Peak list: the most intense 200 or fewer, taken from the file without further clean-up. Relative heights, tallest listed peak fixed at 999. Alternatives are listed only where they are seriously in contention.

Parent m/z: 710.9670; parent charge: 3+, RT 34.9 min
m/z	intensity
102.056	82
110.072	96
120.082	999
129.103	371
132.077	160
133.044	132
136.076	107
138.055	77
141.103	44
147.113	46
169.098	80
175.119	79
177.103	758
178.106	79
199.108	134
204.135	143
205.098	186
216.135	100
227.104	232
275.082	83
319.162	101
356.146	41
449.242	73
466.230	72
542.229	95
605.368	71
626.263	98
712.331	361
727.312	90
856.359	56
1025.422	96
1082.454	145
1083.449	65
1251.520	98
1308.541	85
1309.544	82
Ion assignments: 147.113 is y1 | 319.162 is y2 | 466.230 is y3 | 626.263 is y4 | 727.312 is y5 | 856.359 is y6 | 1082.454 is y8 | 1308.541 is y10 | 205.098 is b2 | 129.103 is y1-H2O | 177.103 is a2 | 199.108 is internal PE-CO | 216.135 is internal SK | 227.104 is internal PE | 275.082 is internal NC[Carbamidomethyl] | 356.146 is internal EPE | 102.056 is immonium E | 120.082 is immonium F | 133.044 is immonium C(cam) | 178.106 is a2 iso1 | 1083.449 is y8 iso1 | 1309.544 is y10 iso1
First choice: GFNC[Carbamidomethyl]ESKPEPEETC[Carbamidomethyl]FD[Carbamidomethyl]K
How sure: 75%
Measured neutral mass: 2129.879 Da

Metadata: organism=Equus caballus. Experimental condition: material: synovial fluid; extract: ProteoMiner depleted. Cleavage enzyme: trypsin. The data come from Q Exactive.